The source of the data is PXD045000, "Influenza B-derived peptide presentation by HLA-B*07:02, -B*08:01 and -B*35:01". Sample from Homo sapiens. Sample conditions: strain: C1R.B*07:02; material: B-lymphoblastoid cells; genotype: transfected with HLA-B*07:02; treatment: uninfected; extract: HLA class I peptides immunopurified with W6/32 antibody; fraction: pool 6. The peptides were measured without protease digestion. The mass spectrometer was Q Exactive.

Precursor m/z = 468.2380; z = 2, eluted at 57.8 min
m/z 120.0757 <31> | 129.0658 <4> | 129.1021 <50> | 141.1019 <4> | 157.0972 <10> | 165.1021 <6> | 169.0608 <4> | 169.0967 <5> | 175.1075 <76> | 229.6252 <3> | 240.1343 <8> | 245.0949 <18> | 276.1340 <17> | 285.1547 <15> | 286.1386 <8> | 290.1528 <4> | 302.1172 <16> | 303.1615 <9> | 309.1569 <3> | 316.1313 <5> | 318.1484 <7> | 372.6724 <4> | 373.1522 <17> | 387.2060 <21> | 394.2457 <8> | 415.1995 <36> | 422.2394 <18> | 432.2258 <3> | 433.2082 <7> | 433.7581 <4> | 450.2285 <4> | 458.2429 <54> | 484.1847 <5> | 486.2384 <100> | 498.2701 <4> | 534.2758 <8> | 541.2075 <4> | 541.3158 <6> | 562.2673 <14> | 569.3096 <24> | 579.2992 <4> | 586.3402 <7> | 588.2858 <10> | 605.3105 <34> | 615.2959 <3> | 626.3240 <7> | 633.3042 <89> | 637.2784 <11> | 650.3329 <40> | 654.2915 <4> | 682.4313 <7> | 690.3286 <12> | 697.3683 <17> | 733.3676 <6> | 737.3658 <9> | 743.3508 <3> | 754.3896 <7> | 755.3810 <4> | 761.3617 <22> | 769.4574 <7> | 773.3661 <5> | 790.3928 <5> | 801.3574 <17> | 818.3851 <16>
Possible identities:
1) APM(+15.99)GLFQGV [99%]
Elemental formula: C42H66N10O12S | Monoisotopic mass: 934.4582 Da | Precursor mass error: +3.4 ppm | Bonds covered: 7 of 8 | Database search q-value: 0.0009 | From protein: Ankyrin repeat and SOCS box protein 2 (ASB2, Q96Q27) | Organism: Homo sapiens | Precursor neutral mass: 934.461 Da | Residues the ladder does not order: A1-P2
Labelled peaks: 141.1019 (a2) | 157.0972 (y2-H2O) | 169.0967 (b2) | 175.1075 (y2) | 285.1547 (y3-H2O) | 286.1386 (y3-NH3) | 302.1172 (int(PM(+15.99)G)) | 303.1615 (y3) | 309.1569 (b4-CH4SO) | 316.1313 (b3) | 318.1484 (int(M(+15.99)GL)) | 373.1522 (b4) | 415.1995 (int(PM(+15.99)GL)) | 422.2394 (b5-CH4SO) | 432.2258 (y4-H2O) | 433.2082 (y4-NH3) | 450.2285 (y4) | 458.2429 (a5) | 486.2384 (b5) | 562.2673 (int(PM(+15.99)GLF)) | 569.3096 (b6-CH4SO) | 605.3105 (a6) | 615.2959 (b6-H2O) | 633.3042 (b6) | 690.3286 (int(PM(+15.99)GLFQ)) | 697.3683 (b7-CH4SO) | 733.3676 (a7) | 743.3508 (b7-H2O) | 754.3896 (b8-CH4SO) | 761.3617 (b7) | 790.3928 (a8) | 801.3574 (b8-NH3) | 818.3851 (b8)